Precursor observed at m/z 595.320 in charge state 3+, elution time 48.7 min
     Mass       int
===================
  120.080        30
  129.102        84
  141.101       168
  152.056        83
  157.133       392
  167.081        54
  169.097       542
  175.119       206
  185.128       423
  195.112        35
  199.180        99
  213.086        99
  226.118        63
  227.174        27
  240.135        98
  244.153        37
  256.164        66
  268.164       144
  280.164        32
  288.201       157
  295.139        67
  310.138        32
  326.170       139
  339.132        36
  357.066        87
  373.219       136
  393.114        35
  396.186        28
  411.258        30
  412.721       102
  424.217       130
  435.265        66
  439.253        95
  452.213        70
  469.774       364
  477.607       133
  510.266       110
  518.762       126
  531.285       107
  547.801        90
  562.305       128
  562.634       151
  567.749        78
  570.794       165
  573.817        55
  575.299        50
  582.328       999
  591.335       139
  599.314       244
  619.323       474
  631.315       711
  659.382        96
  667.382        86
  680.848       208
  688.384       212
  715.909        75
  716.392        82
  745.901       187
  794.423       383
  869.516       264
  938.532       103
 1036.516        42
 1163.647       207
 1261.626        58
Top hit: ALAPAVPQS(+79.97)PLKNELR - almost certain
PTMs: phosphorylation on S9; Species: Homo sapiens; Precursor neutral mass: 1782.938 Da; Termini: one end was not made by the enzyme; Order not fixed by the main ion series: A1-L2, P4-A5, P7-Q8, P10-L11, N13-E14
Fragment ions:
| m/z | ion |
|---|---|
| 175.119 | y1 |
| 288.201 | y2 |
| 531.285 | y4 |
| 659.382 | y5 |
| 869.516 | y7 |
| 435.265 | y7 2+ |
| 1036.516 | y8 |
| 518.762 | y8 2+ |
| 1261.626 | y10 |
| 631.315 | y10 2+ |
| 680.848 | y11 2+ |
| 510.266 | y13 3+ |
| 185.128 | b2 |
| 256.164 | b3 |
| 938.532 | y8-H3PO4 |
| 469.774 | y8-H3PO4 2+ |
| 1163.647 | y10-H3PO4 |
| 582.328 | y10-H3PO4 2+ |
| 667.382 | y12-H3PO4 2+ |
| 715.909 | y13-H3PO4 2+ |
| 157.133 | a2 |
| 141.101 | int. AP-CO |
| 169.097 | int. AP |
| 226.118 | int. PQ |
| 240.135 | int. APA |
| 268.164 | int. PAV |
| 393.114 | int. PQS(+79.97) |

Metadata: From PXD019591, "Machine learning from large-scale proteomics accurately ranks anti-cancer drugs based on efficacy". The material is from Homo sapiens. Digestion: trypsin. Instrument used: Q Exactive Plus.